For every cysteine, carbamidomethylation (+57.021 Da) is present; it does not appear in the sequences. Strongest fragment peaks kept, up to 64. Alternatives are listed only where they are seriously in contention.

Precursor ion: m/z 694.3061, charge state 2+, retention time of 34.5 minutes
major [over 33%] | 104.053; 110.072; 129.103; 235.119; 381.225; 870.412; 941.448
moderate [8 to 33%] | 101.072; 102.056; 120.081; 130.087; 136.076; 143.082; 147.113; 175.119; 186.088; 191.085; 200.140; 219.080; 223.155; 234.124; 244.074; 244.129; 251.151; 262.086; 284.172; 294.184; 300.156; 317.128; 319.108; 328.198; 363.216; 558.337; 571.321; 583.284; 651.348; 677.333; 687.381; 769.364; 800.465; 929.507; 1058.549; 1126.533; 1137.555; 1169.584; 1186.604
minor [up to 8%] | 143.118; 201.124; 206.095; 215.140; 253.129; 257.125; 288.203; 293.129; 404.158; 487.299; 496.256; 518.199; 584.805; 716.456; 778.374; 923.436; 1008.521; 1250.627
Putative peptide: (+43.01)-SMGQATWSDPHK (prob. 0.99)
Calculated monoisotopic mass: 1386.5986 Da
Backbone bonds with an ion: 10 of 11
Source protein: L-xylulose reductase (DCXR, Q7Z4W1)
Position in protein: 185-196
Neutral mass: 1386.598 Da
Explained peaks:
y_3 381.225
y_1-H2O 129.103
immonium M 104.053
y_8 941.448
y_7 870.412
immonium H 110.072
y_6 769.364
y_10 1126.533
b_2-H2O 244.074
y_5 583.284
y_1 147.113
int MGQ 317.128
b_3 319.108
immonium Q 101.072
y_3-H2O 363.216
y_2 284.172
b_2 262.086
y_1-NH3 130.087
b_5 518.199
int GQA 257.125
y_8-H2O 923.436
y_4 496.256

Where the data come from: Source species: Homo sapiens. The sample: material: liver tissue; method: LC-MS/MS, Q Exactive HF. Frag. method: HCD.